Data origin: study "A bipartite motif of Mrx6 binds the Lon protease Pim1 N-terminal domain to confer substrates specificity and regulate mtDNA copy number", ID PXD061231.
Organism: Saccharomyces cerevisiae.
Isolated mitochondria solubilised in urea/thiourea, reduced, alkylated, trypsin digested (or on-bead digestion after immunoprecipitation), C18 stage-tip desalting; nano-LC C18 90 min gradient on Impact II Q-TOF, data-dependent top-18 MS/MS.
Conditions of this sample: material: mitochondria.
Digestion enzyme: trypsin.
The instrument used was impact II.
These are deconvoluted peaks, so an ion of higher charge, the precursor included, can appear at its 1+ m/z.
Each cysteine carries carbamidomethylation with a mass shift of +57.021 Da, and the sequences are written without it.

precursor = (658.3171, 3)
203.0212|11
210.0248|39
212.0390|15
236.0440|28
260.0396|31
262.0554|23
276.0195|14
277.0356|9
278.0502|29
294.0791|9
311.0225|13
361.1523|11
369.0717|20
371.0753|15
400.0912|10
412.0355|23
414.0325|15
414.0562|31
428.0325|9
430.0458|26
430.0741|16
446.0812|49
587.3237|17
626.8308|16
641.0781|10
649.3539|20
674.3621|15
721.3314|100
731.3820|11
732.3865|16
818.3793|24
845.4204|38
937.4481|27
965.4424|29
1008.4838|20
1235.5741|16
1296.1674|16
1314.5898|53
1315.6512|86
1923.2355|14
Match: RETGYNPFYNGSGINQR
Posterior probability: 90%
Formula: C85H125N27O28 | Theoretical neutral mass: 1971.9187 Da | Bonds covered: 7 of 16 | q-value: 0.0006 | Protein match: Cell division control protein KAR1 (KAR1, P11927) | Residues: 91-107 | Organism: Saccharomyces cerevisiae | Residues whose order the peaks leave open: R1-N6, G13-R17
Annotation:
203.0212|11 none
210.0248|39 none
212.0390|15 none
236.0440|28 none
260.0396|31 none
262.0554|23 none
276.0195|14 none
277.0356|9 none
278.0502|29 none
294.0791|9 none
311.0225|13 none
361.1523|11 none
369.0717|20 none
371.0753|15 none
400.0912|10 none
412.0355|23 none
414.0325|15 none
414.0562|31 none
428.0325|9 none
430.0458|26 none
430.0741|16 none
446.0812|49 none
587.3237|17 y5+
626.8308|16 none
641.0781|10 none
649.3539|20 none
674.3621|15 y6+
721.3314|100 b6+
731.3820|11 y7+
732.3865|16 none
818.3793|24 b7+
845.4204|38 y8+
937.4481|27 a8+
965.4424|29 b8+
1008.4838|20 y9+
1235.5741|16 y11-NH3+
1296.1674|16 none
1314.5898|53 none
1315.6512|86 none
1923.2355|14 none